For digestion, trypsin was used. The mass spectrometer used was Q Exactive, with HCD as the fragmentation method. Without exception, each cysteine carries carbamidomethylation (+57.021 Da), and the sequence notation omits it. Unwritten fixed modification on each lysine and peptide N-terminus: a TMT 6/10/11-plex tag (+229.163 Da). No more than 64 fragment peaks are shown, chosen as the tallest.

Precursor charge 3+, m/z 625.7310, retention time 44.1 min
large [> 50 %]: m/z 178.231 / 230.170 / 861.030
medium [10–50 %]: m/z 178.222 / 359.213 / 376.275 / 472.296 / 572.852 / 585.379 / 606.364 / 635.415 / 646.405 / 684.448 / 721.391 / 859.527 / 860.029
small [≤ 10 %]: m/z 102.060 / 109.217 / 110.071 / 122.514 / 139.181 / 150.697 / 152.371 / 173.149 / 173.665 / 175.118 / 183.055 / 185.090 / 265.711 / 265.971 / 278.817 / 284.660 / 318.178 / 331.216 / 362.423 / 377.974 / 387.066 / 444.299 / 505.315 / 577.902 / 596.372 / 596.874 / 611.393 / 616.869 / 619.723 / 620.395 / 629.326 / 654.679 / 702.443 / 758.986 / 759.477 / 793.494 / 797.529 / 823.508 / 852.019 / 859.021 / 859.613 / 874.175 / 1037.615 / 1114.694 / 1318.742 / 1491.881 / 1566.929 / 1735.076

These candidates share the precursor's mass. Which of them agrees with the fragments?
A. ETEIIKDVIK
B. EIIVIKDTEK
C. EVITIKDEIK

The answer is EIIVIKDTEK, option B. Matched ions (b and y): 3 for A, 14 for B and 3 for C.

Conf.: 0.99
Peak labels:
ion	m/z
y1+ +K	376.275
y2+ +E	505.315
y3+ +T	606.364
y4+ +D	721.391
y6++ +IK	596.372
y8++ +IV	702.443
y9++ +I	758.986
b1+ +E	359.213
b2+ +I	472.296
b3+ +I	585.379
b4+ +V	684.448
b5+ +I	797.529
b6++ +K	577.902
b7++ +D	635.415
a1+	331.216
a2+	444.299
parent-H2O+++	619.723
intact tag	230.170
y6++ isotope	596.874